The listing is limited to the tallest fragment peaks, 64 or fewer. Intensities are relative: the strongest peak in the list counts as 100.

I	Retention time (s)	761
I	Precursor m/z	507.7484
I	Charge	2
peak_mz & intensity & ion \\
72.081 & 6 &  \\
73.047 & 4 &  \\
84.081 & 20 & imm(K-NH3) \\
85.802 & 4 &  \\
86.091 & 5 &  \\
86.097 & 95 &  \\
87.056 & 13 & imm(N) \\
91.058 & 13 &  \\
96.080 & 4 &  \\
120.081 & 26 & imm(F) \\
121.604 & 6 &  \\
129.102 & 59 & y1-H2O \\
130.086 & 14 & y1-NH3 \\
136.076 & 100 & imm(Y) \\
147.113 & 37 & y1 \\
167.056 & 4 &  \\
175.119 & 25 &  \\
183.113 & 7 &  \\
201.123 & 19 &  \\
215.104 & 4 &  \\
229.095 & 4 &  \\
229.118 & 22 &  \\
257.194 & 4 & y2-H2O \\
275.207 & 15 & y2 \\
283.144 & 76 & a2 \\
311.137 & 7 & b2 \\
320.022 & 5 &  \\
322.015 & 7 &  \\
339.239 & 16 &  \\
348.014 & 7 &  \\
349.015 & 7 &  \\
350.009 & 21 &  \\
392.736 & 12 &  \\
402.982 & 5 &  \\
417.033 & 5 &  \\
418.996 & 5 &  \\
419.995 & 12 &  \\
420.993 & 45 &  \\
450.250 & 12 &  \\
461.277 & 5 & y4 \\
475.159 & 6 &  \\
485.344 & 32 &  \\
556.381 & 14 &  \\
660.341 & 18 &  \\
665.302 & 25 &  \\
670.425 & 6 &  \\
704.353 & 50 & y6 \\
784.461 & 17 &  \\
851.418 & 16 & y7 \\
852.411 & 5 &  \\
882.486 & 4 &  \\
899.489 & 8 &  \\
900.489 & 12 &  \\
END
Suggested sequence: YFNEDAKK, 0.99
PTMs: none
Chemical formula: C46H67N11O15
Calculated monoisotopic mass: 1013.4818 Da
Intensity explained: 46%
Bonds covered: 5 of 7
Species: Nasonia vitripennis
Measured neutral mass: 1013.482 Da
Order not shown by the fragments: N3-E4, D5-A6
Apparently also in the isolation window: LDNNAPLKK, charge 2, m/z 506.79; its peaks: b2 229.118, y4 485.344, y5 556.381, y6 670.425, y7 784.461, y8 899.489

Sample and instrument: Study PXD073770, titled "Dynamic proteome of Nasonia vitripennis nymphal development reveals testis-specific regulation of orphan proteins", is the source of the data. The sample derives from Nasonia vitripennis. Proteomic profiling of heads, legs and testes of Nasonia vitripennis males across four successive pupal stages (white, red-eyed white, bicolor, black nymph), with a focus on testis differentiation. Each tissue and stage was sampled as three independent pools of 64 wasps. The proteins had been digested by trypsin. Analysis was carried out on Q Exactive HF.